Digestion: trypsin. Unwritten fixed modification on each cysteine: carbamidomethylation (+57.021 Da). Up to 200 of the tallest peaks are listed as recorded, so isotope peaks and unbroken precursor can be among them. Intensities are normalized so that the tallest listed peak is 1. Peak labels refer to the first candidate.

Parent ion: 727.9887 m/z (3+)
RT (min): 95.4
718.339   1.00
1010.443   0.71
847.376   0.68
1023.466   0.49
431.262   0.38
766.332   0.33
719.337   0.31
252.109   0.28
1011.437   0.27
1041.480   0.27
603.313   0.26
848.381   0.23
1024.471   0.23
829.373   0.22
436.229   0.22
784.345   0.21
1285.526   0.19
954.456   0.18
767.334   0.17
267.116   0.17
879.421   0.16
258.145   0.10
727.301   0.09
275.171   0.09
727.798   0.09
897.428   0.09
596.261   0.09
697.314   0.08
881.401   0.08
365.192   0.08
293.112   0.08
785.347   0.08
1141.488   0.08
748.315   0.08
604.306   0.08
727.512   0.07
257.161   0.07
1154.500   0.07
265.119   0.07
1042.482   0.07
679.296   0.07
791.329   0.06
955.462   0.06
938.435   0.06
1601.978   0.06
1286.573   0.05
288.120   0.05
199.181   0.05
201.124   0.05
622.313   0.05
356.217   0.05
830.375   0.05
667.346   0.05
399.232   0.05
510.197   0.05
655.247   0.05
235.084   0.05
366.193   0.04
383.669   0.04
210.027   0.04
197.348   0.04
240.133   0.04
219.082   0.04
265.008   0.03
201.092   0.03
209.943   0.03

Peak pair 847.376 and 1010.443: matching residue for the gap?
Gap 163.067: tyrosine (Y), residue mass 163.063.

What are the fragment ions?
275.17 [y2 +QK], 431.26 [y4 +GV], 603.31 [y6 +GD], 718.34 [y7 +D], 847.38 [y8 +E], 1010.44 [y9 +Y], 1141.49 [y10 +M], 1285.53 [y12 +GS], 252.11 [b2 +NH], 365.19 [b3 +L], 436.23 [b4 +A], 596.26 [b5 +C], 697.31 [b6 +T], 784.35 [b7 +S], 897.43 [b8 +L], 954.46 [b9 +G], 1041.48 [b10 +S], 257.16 [y2-H2O], 258.15 [y2-NH3], 829.37 [y8-H2O], 235.08 [b2-NH3], 679.30 [b6-H2O], 766.33 [b7-H2O], 383.67 [b7-H2O²⁺], 879.42 [b8-H2O], 1023.47 [b10-H2O], 1154.50 [b11-H2O], 201.12 [SL internal], 219.08 [SM internal], 265.12 [YE-CO internal], 293.11 [YE internal], 366.19 [b3 iso1], 719.34 [y7 iso1], 767.33 [b7-H2O iso1], 785.35 [b7 iso1], 830.38 [y8-H2O iso1], 848.38 [y8 iso1], 955.46 [b9 iso1], 1024.47 [b10-H2O iso1], 1042.48 [b10 iso1]

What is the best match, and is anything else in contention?
NHLACTSLGSMYEDGDGVQK
P(correct): 0.98

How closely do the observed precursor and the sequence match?
The calculated m/z is 727.9895, so the error is -1.1 ppm.